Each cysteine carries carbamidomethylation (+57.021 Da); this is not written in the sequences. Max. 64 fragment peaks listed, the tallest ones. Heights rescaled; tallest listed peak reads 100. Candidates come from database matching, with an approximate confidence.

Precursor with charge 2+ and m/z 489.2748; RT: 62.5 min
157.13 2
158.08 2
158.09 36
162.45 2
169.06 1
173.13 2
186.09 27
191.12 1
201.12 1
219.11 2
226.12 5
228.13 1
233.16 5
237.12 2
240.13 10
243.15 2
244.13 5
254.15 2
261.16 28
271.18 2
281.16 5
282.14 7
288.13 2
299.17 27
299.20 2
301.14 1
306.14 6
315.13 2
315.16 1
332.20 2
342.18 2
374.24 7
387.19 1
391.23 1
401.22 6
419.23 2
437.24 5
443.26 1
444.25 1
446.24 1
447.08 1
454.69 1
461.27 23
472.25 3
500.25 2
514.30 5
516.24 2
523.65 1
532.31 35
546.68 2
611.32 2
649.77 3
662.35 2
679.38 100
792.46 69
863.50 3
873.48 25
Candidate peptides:
#1 NALFASLNK, 0.50
#2 NALFASINK, 0.50
Mass alone cannot separate the I and L versions.
Observed mass: 976.535 Da
Fragment annotation for the leading candidate: 261.16 -> y2 +NK, 374.24 -> y3 +L, 461.27 -> y4 +S, 532.31 -> y5 +A, 679.38 -> y6 +F, 792.46 -> y7 +L, 863.50 -> y8 +A, 186.09 -> b2 +NA, 299.17 -> b3 +L, 446.24 -> b4 +F, 243.15 -> y2-H2O, 244.13 -> y2-NH3, 443.26 -> y4-H2O, 514.30 -> y5-H2O, 662.35 -> y6-NH3, 169.06 -> b2-NH3, 281.16 -> b3-H2O, 282.14 -> b3-NH3, 500.25 -> b5-NH3, 158.09 -> a2, 271.18 -> a3, 173.13 -> internal-SL-CO, 191.12 -> internal-FA-CO, 201.12 -> internal-SL, 219.11 -> internal-FA, 228.13 -> internal-LN, 288.13 -> internal-FAS-H2O, 306.14 -> internal-FAS, 315.16 -> internal-SLN, 332.20 -> internal-ALF, 419.23 -> internal-LFAS

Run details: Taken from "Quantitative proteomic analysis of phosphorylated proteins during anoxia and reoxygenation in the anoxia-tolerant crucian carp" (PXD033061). Sample source (organism): Carassius carassius. Sample details: material: brain; extract: phosphopeptides (TiO2 enrichment). The sample was digested using trypsin. MS instrument: Q Exactive.